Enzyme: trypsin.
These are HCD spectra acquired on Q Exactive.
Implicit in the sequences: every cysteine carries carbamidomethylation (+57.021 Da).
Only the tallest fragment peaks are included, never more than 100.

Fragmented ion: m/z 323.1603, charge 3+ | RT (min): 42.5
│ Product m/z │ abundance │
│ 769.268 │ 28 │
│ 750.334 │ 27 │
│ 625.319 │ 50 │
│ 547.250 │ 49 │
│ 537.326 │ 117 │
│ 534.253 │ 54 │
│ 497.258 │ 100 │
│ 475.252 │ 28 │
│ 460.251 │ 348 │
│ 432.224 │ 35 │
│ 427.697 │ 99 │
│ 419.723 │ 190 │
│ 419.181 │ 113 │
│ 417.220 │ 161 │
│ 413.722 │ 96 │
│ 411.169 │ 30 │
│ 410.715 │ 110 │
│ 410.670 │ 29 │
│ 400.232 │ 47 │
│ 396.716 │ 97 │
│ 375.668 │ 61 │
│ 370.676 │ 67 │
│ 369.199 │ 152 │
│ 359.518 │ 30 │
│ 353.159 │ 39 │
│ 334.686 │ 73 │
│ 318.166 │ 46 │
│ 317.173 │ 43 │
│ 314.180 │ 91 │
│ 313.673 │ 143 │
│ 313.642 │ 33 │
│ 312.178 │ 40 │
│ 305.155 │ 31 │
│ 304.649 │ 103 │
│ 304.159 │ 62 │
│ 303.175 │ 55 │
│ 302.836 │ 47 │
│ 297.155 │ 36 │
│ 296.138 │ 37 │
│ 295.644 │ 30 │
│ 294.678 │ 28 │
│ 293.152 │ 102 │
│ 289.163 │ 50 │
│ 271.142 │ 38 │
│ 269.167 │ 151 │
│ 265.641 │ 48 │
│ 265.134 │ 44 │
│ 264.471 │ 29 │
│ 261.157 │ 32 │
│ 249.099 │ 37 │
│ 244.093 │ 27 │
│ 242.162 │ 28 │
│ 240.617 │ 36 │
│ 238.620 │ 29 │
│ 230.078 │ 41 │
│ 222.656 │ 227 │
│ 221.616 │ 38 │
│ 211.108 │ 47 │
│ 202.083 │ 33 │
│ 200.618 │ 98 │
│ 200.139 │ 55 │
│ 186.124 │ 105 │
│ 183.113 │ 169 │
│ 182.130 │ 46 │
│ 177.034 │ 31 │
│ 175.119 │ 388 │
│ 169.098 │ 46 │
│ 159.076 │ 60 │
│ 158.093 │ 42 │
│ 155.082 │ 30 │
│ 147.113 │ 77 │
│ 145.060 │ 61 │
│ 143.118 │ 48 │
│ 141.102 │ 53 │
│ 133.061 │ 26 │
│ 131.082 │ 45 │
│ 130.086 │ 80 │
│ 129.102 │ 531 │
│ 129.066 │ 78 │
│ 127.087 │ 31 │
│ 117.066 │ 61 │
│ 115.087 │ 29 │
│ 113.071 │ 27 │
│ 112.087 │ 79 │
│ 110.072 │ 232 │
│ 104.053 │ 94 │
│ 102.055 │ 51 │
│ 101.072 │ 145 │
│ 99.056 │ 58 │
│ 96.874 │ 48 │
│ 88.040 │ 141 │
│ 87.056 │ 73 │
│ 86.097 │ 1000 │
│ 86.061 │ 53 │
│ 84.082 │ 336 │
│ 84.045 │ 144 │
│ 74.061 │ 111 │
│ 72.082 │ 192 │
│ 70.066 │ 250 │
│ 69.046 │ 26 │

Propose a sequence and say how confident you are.
LNDQQGHR
Chance of being right: 90%

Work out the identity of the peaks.
Q-NH3 immonium (84.045), L/I immonium (86.097), N immonium (87.056), D immonium (88.040), Q immonium (101.072), H immonium (110.072), R-NH3 immonium (112.087), y1-NH3 (158.093), y1 (175.119), a2 (200.139), b2-NH3 (211.108), y4-NH3^2+ (240.617), y5-NH3^2+ (304.649), y2 (312.178), y3 (369.199), y6^2+ (370.676), y7-NH3^2+ (419.181), y7^2+ (427.697), y4 (497.258), y5 (625.319)

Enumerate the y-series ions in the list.
y1, y2, y3, y4, y5, y6 and y7.

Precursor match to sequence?
Calculation gives m/z 323.1617, hence an error of -4.2 ppm.

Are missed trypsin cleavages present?
Missed cleavages: none.

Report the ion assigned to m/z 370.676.
m/z 370.676 is y6^2+: the last 6 residues (DQQGHR), charge 2+.